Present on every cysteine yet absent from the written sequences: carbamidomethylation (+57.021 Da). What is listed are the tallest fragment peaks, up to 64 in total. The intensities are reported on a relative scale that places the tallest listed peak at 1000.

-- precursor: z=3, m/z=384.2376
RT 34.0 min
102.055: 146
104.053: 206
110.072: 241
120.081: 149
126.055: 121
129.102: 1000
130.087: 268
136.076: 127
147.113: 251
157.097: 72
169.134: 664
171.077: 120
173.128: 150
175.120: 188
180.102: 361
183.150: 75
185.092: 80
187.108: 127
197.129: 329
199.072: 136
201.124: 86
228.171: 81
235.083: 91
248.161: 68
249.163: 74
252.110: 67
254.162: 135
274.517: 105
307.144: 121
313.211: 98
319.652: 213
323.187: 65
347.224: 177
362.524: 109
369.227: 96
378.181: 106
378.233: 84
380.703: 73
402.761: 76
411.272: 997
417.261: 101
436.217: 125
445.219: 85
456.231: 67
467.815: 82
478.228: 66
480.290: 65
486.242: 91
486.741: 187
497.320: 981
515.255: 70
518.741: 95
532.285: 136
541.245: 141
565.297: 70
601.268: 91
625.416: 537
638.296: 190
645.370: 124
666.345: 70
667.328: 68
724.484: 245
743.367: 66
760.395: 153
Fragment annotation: 147.113 is y1 +K, 497.320 is y4 +PRP, 249.163 is y4^2, 625.416 is y5 +K, 313.211 is y5^2, 724.484 is y6 +V, 411.272 is y7^2 +P, 274.517 is y7^3, 467.815 is y8^2 +L, 129.102 is y1-H2O, 130.087 is y1-NH3, 480.290 is y4-NH3, 402.761 is y7-NH3^2, 199.072 is b2-H2O, 102.055 is a1, 378.233 is precursor-H2O^3
Candidate peptides:
1. ESLPVKPRPK - confident, 99%
PTMs: none
Calculated mass: 1149.6870 Da
Mass error: +3.5 ppm
Protein: SH2 domain-containing protein 4A (SH2D4A, Q9H788)
Residues: 50-59
Neutral mass: 1149.691 Da

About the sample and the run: organism=Homo sapiens. Sample conditions: material: cell line; strain: OVCA433. The sample was digested using trypsin. Ion dissociation was performed by HCD.